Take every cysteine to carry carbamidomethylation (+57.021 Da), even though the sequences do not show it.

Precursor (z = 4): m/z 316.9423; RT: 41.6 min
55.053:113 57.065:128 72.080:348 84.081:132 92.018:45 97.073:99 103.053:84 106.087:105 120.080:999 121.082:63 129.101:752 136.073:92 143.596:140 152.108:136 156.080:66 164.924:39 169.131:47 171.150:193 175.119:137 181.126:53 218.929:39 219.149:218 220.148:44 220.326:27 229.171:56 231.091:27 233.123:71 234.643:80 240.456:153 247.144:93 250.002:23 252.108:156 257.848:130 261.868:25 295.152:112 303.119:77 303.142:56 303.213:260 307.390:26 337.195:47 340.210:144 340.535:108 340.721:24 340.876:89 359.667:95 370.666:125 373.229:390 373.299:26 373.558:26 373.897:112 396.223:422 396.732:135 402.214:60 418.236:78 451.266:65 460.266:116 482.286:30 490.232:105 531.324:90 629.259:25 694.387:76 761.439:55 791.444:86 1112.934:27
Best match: FVVKPYLDKR - 99%
PTMs: none
Formula: C61H97N15O14
Error: +4.9 ppm
Neutral mass: 1263.740 Da
Order not shown by the fragments: none
Peaks accounted for:
120.080 → imm F
396.223 → y6^2+
373.229 → y9^3+
72.080 → imm V
303.213 → y2
219.149 → a2
340.210 → y8^3+
143.596 → y2-17^2+
175.119 → y1
152.108 → y2^2+
84.081 → imm K-17
460.266 → y7^2+
247.144 → b2
136.073 → imm Y
531.324 → y4
791.444 → y6
418.236 → y3
694.387 → y5
451.266 → y7-18^2+
121.082 → imm F isotope

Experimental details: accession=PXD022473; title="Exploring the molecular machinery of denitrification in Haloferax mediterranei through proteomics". The sample is from Haloferax mediterranei ATCC 33500. The sample: strain: R-4 (ATCC 33500); material: membrane fraction (detergent micelles); genotype: wild type; treatment: anaerobic with 50 mM nitrate (denitrifying); time: 6 days anaerobic incubation; medium: 20% salt water with 0.5% yeast extract; extract: Triton X-100 solubilised membrane proteins; method: reversed-phase peptide LC, positive ESI QTOF, Auto MS/MS. The protease used was trypsin. Peptide fragmentation: CID.